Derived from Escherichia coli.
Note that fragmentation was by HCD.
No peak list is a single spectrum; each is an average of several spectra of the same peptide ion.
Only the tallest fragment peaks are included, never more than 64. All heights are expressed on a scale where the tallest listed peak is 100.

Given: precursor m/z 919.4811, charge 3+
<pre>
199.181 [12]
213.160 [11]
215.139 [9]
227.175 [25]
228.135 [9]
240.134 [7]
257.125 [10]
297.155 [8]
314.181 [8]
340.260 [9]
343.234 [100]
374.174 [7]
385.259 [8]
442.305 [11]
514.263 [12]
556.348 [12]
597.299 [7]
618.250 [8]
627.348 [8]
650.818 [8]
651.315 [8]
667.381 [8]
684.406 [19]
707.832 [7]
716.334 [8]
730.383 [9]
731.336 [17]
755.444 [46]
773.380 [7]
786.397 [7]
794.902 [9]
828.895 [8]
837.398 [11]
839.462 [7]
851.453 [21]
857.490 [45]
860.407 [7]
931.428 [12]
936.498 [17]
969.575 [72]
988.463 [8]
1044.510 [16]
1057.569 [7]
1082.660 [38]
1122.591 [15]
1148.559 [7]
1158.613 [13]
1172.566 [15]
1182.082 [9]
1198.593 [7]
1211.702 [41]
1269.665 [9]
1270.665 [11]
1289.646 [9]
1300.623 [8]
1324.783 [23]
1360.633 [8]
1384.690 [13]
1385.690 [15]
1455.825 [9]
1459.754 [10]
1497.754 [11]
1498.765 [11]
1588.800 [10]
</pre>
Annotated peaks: 343.234 -> y3, 442.305 -> y4, 556.348 -> y5, 684.406 -> y6, 755.444 -> y7, 969.575 -> y9, 1082.660 -> y10, 1211.702 -> y11, 1324.783 -> y12, 1455.825 -> y13, 314.181 -> b3, 597.299 -> b6, 931.428 -> b9, 1044.510 -> b10, 1172.566 -> b11, 651.315 -> b12++, 773.380 -> b14++, 667.381 -> y6-NH3, 839.462 -> y8-NH3, 297.155 -> b3-NH3, 707.832 -> b13-H2O++, 828.895 -> b15-H2O++, 1198.593 -> b22-H2O++, 199.181 -> internal IL-CO, 215.139 -> internal LT, 227.175 -> internal IL, 228.135 -> internal NI, 374.174 -> internal Q[Deamidated]ML, 618.250 -> internal PGEGYN
Assignment: GQKPGEGYNIQQ[Deamidated]MLEILTAQNVPVK
Conf.: likely
Competing matches: GQKPGEGYN[Deamidated]IQQMLEILTAQNVPVK (long shot)
The site of the modification is ambiguous.
Protein match: Protein YchN (ychN, P0AB52)
Residues: 52-76
Species: Escherichia coli